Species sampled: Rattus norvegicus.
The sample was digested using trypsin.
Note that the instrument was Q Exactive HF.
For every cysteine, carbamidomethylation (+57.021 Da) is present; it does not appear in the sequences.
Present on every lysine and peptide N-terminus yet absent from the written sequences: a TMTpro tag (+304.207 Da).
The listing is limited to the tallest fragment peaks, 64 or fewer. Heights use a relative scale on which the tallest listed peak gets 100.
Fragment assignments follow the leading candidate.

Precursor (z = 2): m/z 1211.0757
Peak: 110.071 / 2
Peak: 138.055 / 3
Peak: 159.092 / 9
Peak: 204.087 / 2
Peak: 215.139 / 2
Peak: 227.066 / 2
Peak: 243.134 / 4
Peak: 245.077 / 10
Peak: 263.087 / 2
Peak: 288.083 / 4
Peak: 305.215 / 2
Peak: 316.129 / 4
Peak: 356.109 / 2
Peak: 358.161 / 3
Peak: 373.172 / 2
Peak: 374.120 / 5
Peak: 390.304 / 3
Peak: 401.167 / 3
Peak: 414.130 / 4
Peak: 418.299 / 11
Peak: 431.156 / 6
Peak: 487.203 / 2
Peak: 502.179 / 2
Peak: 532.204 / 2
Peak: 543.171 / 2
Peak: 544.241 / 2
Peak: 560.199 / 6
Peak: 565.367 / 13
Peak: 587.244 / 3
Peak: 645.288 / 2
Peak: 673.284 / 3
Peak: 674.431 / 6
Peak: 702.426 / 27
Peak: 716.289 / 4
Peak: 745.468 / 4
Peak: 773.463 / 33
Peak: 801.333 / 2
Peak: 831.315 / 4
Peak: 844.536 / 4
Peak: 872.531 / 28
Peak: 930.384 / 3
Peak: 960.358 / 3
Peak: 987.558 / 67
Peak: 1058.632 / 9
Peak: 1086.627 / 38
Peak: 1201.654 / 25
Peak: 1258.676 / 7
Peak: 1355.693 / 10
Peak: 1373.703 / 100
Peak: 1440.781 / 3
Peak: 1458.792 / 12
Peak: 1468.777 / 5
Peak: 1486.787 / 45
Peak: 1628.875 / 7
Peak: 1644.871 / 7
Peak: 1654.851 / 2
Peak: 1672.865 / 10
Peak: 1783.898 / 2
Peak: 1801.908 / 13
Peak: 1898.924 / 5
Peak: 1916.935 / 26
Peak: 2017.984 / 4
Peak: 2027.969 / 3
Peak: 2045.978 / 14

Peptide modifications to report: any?
Yes. Modification entry: deamidation on N8.

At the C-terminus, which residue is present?
That is aspartate (D).

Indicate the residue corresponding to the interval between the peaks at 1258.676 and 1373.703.
Gap of 115.027 observed, consistent with residue mass 115.027 for aspartate (D).

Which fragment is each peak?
{"immonium H": 110.071, "immonium W": 159.092, "internal-EI-CO": 215.139, "internal-EI": 243.134, "y2-H2O": 245.077, "y2": 263.087, "internal-N[+0.9840]GD": 288.083, "tag ion": 305.215, "internal-WE": 316.129, "internal-EDE-H2O": 356.109, "y3-H2O": 358.161, "internal-EDE": 374.120, "a1": 390.304, "internal-N[+0.9840]GDI": 401.167, "b1": 418.299, "internal-WED": 431.156, "y4-H2O": 487.203, "internal-DIWE": 544.241, "internal-WEDE": 560.199, "b2": 565.367, "a3": 674.431, "b3": 702.426, "a4": 745.468, "b4": 773.463, "a5": 844.536, "b5": 872.531, "b6": 987.558, "a7": 1058.632, "b7": 1086.627, "b8": 1201.654, "b9": 1258.676, "b10-H2O": 1355.693, "b10": 1373.703, "a11": 1458.792, "b11-H2O": 1468.777, "b11": 1486.787, "a12": 1644.871, "b12-H2O": 1654.851, "b12": 1672.865, "b13-H2O": 1783.898, "b13": 1801.908, "b14-H2O": 1898.924, "b14": 1916.935, "a15": 2017.984, "b15-H2O": 2027.969, "b15": 2045.978}

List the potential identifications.
1. LFHAVDVN[+0.9840]GDIWEDEIED	99%

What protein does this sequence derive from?
E3 ubiquitin-protein ligase RNF14 (Rnf14, A6J3G1), residues 462 to 479; it is shared, with other genes numbering 1.

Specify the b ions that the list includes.
b1, b2, b3, b4, b5, b6, b7, b8, b9, b10, b11, b12, b13, b14 and b15.

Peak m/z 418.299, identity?
m/z 418.299 = b1; the first residue (L), charge 1+.